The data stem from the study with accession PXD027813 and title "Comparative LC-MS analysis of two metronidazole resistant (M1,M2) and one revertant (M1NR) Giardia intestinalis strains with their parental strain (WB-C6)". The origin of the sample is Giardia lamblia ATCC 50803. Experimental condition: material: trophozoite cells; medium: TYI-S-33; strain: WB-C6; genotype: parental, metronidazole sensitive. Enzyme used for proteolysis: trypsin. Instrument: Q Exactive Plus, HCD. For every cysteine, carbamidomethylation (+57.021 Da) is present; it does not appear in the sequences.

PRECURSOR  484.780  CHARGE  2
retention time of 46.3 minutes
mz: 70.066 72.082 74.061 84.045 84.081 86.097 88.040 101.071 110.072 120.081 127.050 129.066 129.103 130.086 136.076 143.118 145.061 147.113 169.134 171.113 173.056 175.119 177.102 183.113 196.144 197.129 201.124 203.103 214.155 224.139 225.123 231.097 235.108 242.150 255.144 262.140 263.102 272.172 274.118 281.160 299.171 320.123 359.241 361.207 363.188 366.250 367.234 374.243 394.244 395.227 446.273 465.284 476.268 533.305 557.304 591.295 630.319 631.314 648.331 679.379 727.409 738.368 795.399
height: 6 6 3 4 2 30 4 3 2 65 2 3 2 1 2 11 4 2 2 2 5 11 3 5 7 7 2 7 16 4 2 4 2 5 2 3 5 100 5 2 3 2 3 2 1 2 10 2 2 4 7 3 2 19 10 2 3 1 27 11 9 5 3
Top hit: QIGIAVDPR
Assignment confidence: 99%
Other candidates: n/a
PTMs: none | Elemental formula: C42H73N13O13 | Monoisotopic mass: 967.5451 Da | Intensity explained: 51% | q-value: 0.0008 | Precursor neutral mass: 967.545 Da
Peak identities: 175.119 [y1+ +R]; 272.172 [y2+ +P]; 557.304 [y5+ +AVD]; 727.409 [y7+ +GI]; 242.150 [b2+ +QI]; 299.171 [b3+ +G]; 255.144 [y2-NH3+]; 224.139 [b2-H2O+]; 225.123 [b2-NH3+]; 281.160 [b3-H2O+]; 394.244 [b4-H2O+]; 395.227 [b4-NH3+]; 465.284 [b5-H2O+]; 679.379 [b7-H2O+]; 101.071 [a1+]; 214.155 [a2+]; 476.268 [precursor-NH3++]; 143.118 [int. IG-CO]; 171.113 [int. IG]; 70.066 [imm. P]; 72.082 [imm. V]; 84.045 [imm. Q-NH3]; 86.097 [imm. L/I]; 88.040 [imm. D]